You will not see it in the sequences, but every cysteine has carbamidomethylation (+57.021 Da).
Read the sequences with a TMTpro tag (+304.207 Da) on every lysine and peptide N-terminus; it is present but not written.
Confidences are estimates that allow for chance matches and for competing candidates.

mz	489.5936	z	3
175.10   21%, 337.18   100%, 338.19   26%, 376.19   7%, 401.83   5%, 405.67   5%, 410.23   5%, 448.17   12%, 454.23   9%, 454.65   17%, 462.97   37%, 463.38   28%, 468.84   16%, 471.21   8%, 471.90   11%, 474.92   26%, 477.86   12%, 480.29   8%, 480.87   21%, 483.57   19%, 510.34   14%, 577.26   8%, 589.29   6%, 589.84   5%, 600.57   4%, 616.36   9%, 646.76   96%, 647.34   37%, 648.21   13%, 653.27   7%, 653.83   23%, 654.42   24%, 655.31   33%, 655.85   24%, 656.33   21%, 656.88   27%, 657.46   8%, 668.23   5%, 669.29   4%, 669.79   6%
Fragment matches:
y1 +R: 175.10
y4 +GTD: 448.17
y5 +E: 577.26
b4^2: 410.23
b6^2 +AE: 510.34
b8^2 +GT: 589.29
b9^2 +D: 646.76
b3-NH3: 616.36
precursor-H2O^3: 483.57
Proposed peptide: RTAWAEGTDR
Confidence: very high
Other candidates: n/a
Calculated monoisotopic mass: 1465.7598 Da | Mass error: -0.6 ppm | Bond coverage: 5 of 9 | From protein: Putative secreted protein (KY5_2805, A0A291Q8M6) | Position in protein: 64-73 | Organism: Streptomyces formicae | Measured neutral mass: 1465.759 Da | Order not fixed by the main ion series: R1-W4, G7-T8

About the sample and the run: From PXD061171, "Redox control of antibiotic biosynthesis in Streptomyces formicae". Species sampled: Streptomyces formicae. Recorded for this sample: material: whole-cell biomass; medium: SFM agar; time: 5 days growth. Protein digestion was performed with trypsin. The instrument in this experiment was Orbitrap Eclipse; ions were fragmented by CID. MS2 resolution: low (0.5 m/z tolerance).